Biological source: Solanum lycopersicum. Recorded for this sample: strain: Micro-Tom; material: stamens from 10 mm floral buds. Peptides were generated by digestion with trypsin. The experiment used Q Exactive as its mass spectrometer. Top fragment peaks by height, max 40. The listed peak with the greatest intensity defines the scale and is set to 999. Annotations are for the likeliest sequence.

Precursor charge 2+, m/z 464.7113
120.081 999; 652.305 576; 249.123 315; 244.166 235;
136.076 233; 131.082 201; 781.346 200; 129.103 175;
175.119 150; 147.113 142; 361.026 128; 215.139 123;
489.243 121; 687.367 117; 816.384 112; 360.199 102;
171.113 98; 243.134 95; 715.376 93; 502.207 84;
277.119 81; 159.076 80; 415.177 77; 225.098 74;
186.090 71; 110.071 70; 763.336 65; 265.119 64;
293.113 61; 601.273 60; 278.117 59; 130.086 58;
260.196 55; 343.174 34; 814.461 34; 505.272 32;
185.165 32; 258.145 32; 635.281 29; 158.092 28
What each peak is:
- 120.081: Imm-F
- 652.305: y5
- 249.123: a2
- 136.076: Imm-Y
- 781.346: y6
- 175.119: y1
- 489.243: y4
- 360.199: y3
- 277.119: b2
- 763.336: y6-H2O
- 265.119: internal EY-CO
- 293.113: internal EY
- 343.174: y3-NH3
- 635.281: y5-NH3
- 158.092: y1-NH3
Potential peptides:
* FEYENAR: firm
Mods: none
Theoretical neutral mass: 927.4086 Da
Matched intensity: 57%
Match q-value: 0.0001
Source protein: Phosphatidic acid phosphatase type 2/haloperoxidase domain-containing protein (LOC101252919, A0A3Q7HVV8)
Measured neutral mass: 927.408 Da
Order not shown by the fragments: N5-A6
Another precursor seems to contribute: IGSAVSHC[+57.0215]V (2+, m/z 465.23): b2 171.113, b3 258.145, y2 278.117, y3 415.177, y4 502.207, y5 601.273